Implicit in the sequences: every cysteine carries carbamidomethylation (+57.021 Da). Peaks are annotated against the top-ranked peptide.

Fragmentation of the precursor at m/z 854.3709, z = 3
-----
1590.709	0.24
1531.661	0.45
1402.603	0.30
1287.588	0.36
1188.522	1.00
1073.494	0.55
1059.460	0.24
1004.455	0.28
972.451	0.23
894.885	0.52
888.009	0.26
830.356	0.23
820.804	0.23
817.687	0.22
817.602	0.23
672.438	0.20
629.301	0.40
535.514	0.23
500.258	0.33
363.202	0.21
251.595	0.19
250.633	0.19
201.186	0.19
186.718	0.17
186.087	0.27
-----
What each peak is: 363.202 y(3)+ +TSR, 500.258 y(4)+ +H, 250.633 y(4)++, 629.301 y(5)+ +E, 972.451 y(8)+ +SQQ, 1073.494 y(9)+ +T, 1188.522 y(10)+ +D, 1287.588 y(11)+ +V, 1402.603 y(12)+ +D, 1531.661 y(13)+ +E, 830.356 y(14)++ +Q, 894.885 y(15)++ +E, 1059.460 y(18)++ +SEI, 186.087 b(2)+ +GQ
Proposed peptide: GQGSNSEIEQEDVDTSQQEHTSR [99%]
Modifications: none
Formula: C99H157N33O47
Mass error: -0.0 ppm
Matched intensity: 68%
Cleavages seen: 13 of 22
Neutral mass: 2560.091 Da
Order taken from the database: G1-Q2, G3-N5, S6-I8, S16-Q18, T21-R23

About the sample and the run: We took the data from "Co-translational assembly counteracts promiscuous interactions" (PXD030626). Taxonomy: Saccharomyces cerevisiae. Conditions of this sample: material: affinity pull-down eluate. Peptides were generated by digestion with trypsin. Acquisition was done on Orbitrap Fusion Lumos. Fragment peaks have been charge-reduced to 1+ wherever their charge could be determined.